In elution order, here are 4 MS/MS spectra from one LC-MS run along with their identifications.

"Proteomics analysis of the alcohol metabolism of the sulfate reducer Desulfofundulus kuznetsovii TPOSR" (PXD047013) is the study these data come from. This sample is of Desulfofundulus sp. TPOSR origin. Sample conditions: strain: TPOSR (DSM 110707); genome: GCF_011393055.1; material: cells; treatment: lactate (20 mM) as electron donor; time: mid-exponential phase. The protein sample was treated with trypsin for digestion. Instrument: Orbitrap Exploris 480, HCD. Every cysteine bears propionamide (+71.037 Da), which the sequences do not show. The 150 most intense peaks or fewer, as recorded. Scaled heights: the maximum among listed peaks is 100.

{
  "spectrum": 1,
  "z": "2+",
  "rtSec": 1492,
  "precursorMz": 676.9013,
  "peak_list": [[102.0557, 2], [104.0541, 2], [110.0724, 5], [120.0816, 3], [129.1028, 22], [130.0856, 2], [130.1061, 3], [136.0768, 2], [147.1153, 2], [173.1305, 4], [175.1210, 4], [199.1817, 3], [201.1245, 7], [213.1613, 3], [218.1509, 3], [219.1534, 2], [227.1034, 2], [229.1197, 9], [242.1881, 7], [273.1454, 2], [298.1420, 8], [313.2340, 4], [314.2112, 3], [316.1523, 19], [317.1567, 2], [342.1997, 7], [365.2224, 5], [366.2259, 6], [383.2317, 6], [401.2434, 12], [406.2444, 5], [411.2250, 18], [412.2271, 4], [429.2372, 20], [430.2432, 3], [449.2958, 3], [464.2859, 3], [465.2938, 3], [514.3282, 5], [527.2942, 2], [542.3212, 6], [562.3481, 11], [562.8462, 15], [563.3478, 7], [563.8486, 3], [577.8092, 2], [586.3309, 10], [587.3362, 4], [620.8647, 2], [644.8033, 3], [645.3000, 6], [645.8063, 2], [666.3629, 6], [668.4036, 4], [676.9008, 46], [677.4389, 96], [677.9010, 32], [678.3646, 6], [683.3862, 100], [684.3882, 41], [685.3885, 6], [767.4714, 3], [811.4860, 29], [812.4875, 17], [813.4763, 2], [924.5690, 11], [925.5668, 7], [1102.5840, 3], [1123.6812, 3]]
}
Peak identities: y1 175.1210; y6 586.3309; y7 683.3862; y7(2+) 342.1997; y8 811.4860; y8(2+) 406.2444; y9 924.5690; y11(2+) 562.8462; b2 229.1197; b3 316.1523; b4 429.2372; b5 542.3212; b7 767.4714; y7-NH3 666.3629; b3-H2O 298.1420; b4-H2O 411.2250; a2 201.1245; a4 401.2434; a5 514.3282; parent(2+) 676.9008; internal IK 242.1881; internal SLI 314.2112; b3 iso1 317.1567; b4-H2O iso1 412.2271; b4 iso1 430.2432; y11(2+) iso1 563.3478; y11(2+) iso2 563.8486; y6 iso1 587.3362; y7 iso1 684.3882; y7 iso2 685.3885; y8 iso1 812.4875; y9 iso1 925.5668
Candidates:
  LDSLIKPPGSLGR: very strong, 99%
Mods: none
Precursor mass error: +4.2 ppm
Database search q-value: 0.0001
Residues the ladder does not order: L1-D2, P8-G12

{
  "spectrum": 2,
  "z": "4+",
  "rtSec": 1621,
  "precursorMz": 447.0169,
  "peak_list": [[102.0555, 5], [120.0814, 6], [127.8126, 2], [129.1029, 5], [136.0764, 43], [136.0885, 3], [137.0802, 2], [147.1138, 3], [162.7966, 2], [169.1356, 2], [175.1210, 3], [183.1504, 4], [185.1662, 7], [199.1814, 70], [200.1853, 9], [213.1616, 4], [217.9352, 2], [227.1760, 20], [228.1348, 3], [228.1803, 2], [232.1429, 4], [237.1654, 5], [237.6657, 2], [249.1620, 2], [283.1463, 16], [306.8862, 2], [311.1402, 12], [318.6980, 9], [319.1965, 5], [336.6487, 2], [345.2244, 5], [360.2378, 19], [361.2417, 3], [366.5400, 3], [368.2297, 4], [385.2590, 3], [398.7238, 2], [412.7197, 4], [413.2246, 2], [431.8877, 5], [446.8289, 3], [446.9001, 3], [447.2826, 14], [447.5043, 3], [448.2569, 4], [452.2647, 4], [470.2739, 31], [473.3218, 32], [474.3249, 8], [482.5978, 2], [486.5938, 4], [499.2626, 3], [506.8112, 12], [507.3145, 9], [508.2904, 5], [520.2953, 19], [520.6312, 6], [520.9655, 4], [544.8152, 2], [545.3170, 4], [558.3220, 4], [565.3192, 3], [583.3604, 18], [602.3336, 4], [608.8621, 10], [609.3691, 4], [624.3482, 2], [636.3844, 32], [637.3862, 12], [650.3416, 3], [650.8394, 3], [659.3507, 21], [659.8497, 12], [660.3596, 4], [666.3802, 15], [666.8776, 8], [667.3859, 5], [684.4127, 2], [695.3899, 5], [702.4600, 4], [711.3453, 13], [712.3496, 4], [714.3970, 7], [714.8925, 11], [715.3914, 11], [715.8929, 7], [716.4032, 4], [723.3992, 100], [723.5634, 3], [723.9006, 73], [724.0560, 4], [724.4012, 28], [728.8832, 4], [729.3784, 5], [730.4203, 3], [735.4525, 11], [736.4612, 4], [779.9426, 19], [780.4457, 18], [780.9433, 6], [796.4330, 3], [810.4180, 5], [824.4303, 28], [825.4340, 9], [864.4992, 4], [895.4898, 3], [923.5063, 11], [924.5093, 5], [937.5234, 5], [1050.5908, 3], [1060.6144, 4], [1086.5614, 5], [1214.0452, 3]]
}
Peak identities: y1 147.1138; y3 360.2378; y4 473.3218; y4(2+) 237.1654; y5 636.3844; y5(2+) 318.6980; y6 735.4525; y6(2+) 368.2297; y7 864.4992; y9 1060.6144; y10(2+) 608.8621; y11(2+) 666.3802; y12(2+) 723.3992; y12(3+) 482.5978; y13(2+) 779.9426; y13(3+) 520.2953; b2 227.1760; b9 1050.5908; y1-H2O 129.1029; y12-H2O(2+) 714.3970; y12-NH3(2+) 714.8925; a2 199.1814; internal IN 228.1348; internal INDR 499.2626; imm. E 102.0555; imm. Y 136.0764; imm. Y iso1 137.0802; a2 iso1 200.1853; b2 iso1 228.1803; y4(2+) iso1 237.6657; y5(2+) iso1 319.1965; y3 iso1 361.2417; y4 iso1 474.3249; y13(3+) iso1 520.6312; y13(3+) iso2 520.9655; y10(2+) iso1 609.3691; y5 iso1 637.3862; y11(2+) iso1 666.8776; y12-NH3(2+) iso1 715.3914; y12-NH3(2+) iso2 715.8929; y12(2+) iso1 723.9006; y12(2+) iso2 724.4012; y6 iso1 736.4612; y13(2+) iso1 780.4457; y13(2+) iso2 780.9433
Candidates:
  IIINDRPVEVYLGRK: very strong, 99%
Mods: none
Precursor mass error: +4.3 ppm
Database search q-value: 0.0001
From protein: Small ribosomal subunit protein uS9 (rpsI, A0A1M6GB14)
Residues the ladder does not order: P7-V8, G13-R14

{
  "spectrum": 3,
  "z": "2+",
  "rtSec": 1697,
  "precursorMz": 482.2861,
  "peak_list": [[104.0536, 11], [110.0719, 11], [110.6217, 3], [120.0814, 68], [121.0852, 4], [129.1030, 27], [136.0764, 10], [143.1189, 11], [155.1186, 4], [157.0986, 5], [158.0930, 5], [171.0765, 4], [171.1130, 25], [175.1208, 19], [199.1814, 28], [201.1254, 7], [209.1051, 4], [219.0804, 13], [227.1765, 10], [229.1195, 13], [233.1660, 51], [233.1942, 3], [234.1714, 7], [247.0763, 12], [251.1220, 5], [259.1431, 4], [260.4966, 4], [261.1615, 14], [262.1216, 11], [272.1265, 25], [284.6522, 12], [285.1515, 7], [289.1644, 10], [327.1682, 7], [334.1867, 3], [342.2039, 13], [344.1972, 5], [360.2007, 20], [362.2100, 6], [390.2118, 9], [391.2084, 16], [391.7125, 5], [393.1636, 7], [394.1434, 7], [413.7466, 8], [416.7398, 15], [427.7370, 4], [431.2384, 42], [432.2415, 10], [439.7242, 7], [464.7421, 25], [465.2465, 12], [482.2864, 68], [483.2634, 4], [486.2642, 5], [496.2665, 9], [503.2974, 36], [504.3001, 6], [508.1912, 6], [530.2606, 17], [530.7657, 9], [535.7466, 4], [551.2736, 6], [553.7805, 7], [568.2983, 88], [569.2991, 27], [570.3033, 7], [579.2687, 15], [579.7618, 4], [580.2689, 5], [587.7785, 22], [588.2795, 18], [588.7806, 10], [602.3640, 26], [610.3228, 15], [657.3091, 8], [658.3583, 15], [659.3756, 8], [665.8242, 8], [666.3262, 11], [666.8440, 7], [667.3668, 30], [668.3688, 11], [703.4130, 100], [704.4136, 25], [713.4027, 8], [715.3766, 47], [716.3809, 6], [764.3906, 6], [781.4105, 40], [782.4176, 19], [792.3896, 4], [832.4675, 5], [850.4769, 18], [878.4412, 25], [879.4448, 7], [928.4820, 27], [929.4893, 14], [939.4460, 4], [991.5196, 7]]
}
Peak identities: y1 175.1208; y3 390.2118; y4 503.2974; y5 602.3640; y6 703.4130; y7 850.4769; b2 261.1615; b3 362.2100; y1-NH3 158.0930; y2-NH3 259.1431; y7-H2O 832.4675; y7-H2O(2+) 416.7398; b3-H2O 344.1972; a2 233.1660; parent(2+) 482.2864; imm. F 120.0814; imm. F iso1 121.0852; a2 iso1 234.1714; y4 iso1 504.3001; y6 iso1 704.4136
Candidates:
  LFTVLNTR: very strong, 99%
Mods: none
Precursor mass error: +2.8 ppm
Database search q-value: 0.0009
From protein: DUF262 domain-containing protein (SAMN02745219_00395, A0A1M6BD35)
Residues the ladder does not order: N6-T7

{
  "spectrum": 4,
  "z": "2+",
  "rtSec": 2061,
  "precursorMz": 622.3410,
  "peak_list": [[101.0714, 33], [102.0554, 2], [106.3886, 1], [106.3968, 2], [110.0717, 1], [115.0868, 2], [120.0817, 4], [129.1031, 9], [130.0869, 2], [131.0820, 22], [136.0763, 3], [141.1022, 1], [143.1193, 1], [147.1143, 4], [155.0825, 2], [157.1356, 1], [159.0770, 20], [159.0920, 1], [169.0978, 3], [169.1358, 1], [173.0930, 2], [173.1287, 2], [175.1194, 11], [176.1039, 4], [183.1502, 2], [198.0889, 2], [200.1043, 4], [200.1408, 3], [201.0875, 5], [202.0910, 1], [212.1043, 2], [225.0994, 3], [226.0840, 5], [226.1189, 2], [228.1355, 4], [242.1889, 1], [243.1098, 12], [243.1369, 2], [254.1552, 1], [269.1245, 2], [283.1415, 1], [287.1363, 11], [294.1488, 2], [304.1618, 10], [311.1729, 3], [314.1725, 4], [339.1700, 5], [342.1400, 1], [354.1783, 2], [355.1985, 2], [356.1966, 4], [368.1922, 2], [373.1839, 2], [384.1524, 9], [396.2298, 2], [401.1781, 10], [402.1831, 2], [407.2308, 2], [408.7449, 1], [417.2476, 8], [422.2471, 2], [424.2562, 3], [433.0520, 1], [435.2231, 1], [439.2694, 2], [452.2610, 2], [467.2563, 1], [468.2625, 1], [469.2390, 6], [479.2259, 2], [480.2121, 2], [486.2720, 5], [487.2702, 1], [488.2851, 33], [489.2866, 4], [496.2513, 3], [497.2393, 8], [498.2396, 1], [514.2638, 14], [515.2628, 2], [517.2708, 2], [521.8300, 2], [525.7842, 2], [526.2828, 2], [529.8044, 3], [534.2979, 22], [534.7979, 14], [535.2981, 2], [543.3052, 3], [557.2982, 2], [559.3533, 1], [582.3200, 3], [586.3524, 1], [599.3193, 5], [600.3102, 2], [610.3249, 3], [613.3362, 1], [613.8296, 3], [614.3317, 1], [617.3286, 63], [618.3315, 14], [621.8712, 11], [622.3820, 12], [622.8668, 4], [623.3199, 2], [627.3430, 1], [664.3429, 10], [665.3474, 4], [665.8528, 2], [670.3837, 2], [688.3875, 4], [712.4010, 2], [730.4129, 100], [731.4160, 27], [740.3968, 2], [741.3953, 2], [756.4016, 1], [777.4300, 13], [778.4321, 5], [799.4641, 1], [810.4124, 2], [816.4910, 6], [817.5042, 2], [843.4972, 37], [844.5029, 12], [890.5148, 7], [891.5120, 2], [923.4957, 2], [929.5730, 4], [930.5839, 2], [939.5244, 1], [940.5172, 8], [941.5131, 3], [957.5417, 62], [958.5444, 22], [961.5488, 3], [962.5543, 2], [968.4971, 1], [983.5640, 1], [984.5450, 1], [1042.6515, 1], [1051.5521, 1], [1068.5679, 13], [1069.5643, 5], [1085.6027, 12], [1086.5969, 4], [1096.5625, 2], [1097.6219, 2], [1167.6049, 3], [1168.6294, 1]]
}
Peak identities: y1 175.1194; y2 304.1618; y3 417.2476; y4 488.2851; y5 617.3286; y6 730.4129; y7 843.4972; y8 957.5417; y9 1085.6027; y9(2+) 543.3052; b2 159.0770; b3 287.1363; b4 401.1781; b5 514.2638; b6 627.3430; b9 940.5172; y5-H2O 599.3193; y6-H2O 712.4010; y8-H2O 939.5244; y9-NH3 1068.5679; y9-H2O(2+) 534.2979; b3-H2O 269.1245; b4-NH3 384.1524; b5-H2O 496.2513; b5-NH3 497.2393; b6-NH3 610.3249; b9-NH3 923.4957; b10-H2O 1051.5521; a2 131.0820; a4 373.1839; a5 486.2720; parent-H2O(2+) 613.3362; parent-NH3(2+) 613.8296; internal EA-CO 173.0930; internal AQ 200.1043; internal NL-CO 200.1408; internal EA 201.0875; internal NL 228.1355; internal QN 243.1098; internal LE 243.1369; internal LEA 314.1725; internal QNL 356.1966; imm. Q 101.0714; imm. E 102.0554; internal EA iso1 202.0910; b4 iso1 402.1831; y4 iso1 489.2866; b5-NH3 iso1 498.2396; b5 iso1 515.2628; y9-H2O(2+) iso1 534.7979; y9-H2O(2+) iso2 535.2981; parent-NH3(2+) iso1 614.3317; y5 iso1 618.3315; y6 iso1 731.4160; y7 iso1 844.5029; b9 iso1 941.5131; y8 iso1 958.5444; y9-NH3 iso1 1069.5643; y9 iso1 1086.5969
Candidates:
  SAQNLLEAIER: very strong, 99%
Mods: none
Precursor mass error: +8.5 ppm
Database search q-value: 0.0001
From protein: DNA ligase (ligA, A0A1M6IUE0)
Residues the ladder does not order: S1-A2
Probable second peptide in the scan: AGGPALLFENVR, charge 2, m/z 622.35; its peaks: b4 283.1415; b5 354.1783; y5 664.3429; y6 777.4300; y7 890.5148; y8 961.5488